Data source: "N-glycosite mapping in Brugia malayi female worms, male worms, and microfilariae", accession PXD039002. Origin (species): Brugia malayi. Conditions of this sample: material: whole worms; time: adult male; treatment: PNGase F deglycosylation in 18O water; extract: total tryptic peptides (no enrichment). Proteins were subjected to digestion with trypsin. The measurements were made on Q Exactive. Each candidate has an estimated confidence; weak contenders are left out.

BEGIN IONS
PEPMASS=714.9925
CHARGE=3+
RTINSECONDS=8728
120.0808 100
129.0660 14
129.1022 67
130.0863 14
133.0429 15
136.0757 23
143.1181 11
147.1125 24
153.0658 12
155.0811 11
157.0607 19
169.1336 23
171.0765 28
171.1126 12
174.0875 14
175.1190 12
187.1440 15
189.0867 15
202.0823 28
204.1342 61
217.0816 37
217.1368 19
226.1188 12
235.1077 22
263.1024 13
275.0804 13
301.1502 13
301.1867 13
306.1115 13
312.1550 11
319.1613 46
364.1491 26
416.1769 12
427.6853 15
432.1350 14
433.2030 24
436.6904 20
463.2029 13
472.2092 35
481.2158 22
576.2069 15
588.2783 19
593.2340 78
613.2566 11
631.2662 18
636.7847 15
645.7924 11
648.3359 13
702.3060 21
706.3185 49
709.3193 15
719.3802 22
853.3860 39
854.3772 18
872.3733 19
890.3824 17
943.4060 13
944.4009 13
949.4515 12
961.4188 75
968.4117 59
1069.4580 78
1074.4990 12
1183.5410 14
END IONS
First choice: NSDDKAASTAITDFLC[+57.0215]NN[+0.9840]GK (confidence 98%)
PTMs: carbamidomethylation on C16 and deamidation on N18
Elemental formula: C87H139N25O36S
Theoretical neutral mass: 2141.9535 Da
Mass error: +1.0 ppm
Share of listed intensity explained: 79%
Cleavages seen: 15 of 19
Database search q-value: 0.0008
Source protein: BMA-MYO-3 (Bma-myo-3, A0A1P6BIP7)
Location: 745-764
Species: Brugia malayi
Residues whose order the peaks leave open: N1-S2, K5-A6, S8-T9
Labelled peaks: 120.0808 -> imm. F; 129.1022 -> y(1)-H2O; 130.0863 -> y(1)-NH3; 133.0429 -> imm. C(cam); 147.1125 -> y(1); 171.0765 -> internal ST-H2O; 174.0875 -> a(2); 189.0867 -> internal ST; 202.0823 -> b(2); 204.1342 -> y(2); 217.0816 -> internal TD; 235.1077 -> internal DF-CO; 263.1024 -> internal DF; 275.0804 -> internal C[+57.0215]N; 301.1502 -> y(3)-H2O; 319.1613 -> y(3); 364.1491 -> internal TDF; 416.1769 -> y(4)-NH3; 432.1350 -> b(4); 433.2030 -> y(4); 436.6904 -> b(9)-H2O++; 472.2092 -> b(10)-H2O++; 481.2158 -> b(10)++; 576.2069 -> y(5)-NH3; 588.2783 -> b(12)++; 593.2340 -> y(5); 613.2566 -> b(6)-H2O; 631.2662 -> b(6); 636.7847 -> b(13)-H2O++; 645.7924 -> b(13)++; 702.3060 -> b(7); 706.3185 -> y(6); 709.3193 -> parent-NH3+++; 853.3860 -> y(7); 872.3733 -> b(9)-H2O; 890.3824 -> b(9); 943.4060 -> b(10)-H2O; 944.4009 -> b(10)-NH3; 961.4188 -> b(10); 968.4117 -> y(8); 1069.4580 -> y(9); 1074.4990 -> b(11)